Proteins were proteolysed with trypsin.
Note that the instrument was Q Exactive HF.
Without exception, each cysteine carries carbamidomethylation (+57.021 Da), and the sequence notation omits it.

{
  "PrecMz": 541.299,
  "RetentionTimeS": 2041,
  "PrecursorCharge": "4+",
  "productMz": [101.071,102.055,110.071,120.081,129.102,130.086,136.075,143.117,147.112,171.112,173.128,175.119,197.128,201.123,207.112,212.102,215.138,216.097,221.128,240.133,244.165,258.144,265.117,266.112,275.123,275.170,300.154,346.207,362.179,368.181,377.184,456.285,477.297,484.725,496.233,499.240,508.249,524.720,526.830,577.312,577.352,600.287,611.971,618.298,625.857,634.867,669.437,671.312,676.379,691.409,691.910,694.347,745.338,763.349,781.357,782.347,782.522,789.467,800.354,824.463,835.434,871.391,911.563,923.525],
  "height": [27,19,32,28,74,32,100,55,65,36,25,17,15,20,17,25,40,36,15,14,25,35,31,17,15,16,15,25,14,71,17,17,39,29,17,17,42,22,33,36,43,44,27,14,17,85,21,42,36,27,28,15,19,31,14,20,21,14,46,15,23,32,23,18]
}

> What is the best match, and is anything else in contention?
ELHHTYLDTVGRPVVVAQK, confident

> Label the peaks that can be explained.
136.075 = Imm-Y | 634.867 = y12^2 | 129.102 = y1-18 | 147.112 = y1 | 143.117 = internal VA-28 | 600.287 = b5-18 | 577.352 = y11^2 | 215.138 = a2 | 477.297 = y9^2 | 171.112 = internal VA | 258.144 = y2-17 | 526.830 = y10^2 | 130.086 = y1-17 | 110.071 = Imm-H | 763.349 = b6-18 | 265.117 = internal TY | 691.910 = y13^2 isotope | 691.409 = y13^2 | 101.071 = Imm-Q | 346.207 = y3 | 173.128 = internal TV-28 | 201.123 = internal TV | 102.055 = a1 | 496.233 = b8-18^2 | 499.240 = b4-18 | 625.857 = y12-18^2 | 275.170 = y2 | 275.123 = internal HH | 197.128 = internal PV | 362.179 = b3-18 | 618.298 = b5 | 781.357 = b6
Probable co-eluting peptide: NPAEYFADR, 2+, precursor 541.75. Ions: 175.119 = y1 | 212.102 = b2 | 508.249 = y4 | 671.312 = y5 | 800.354 = y6 | 871.391 = y7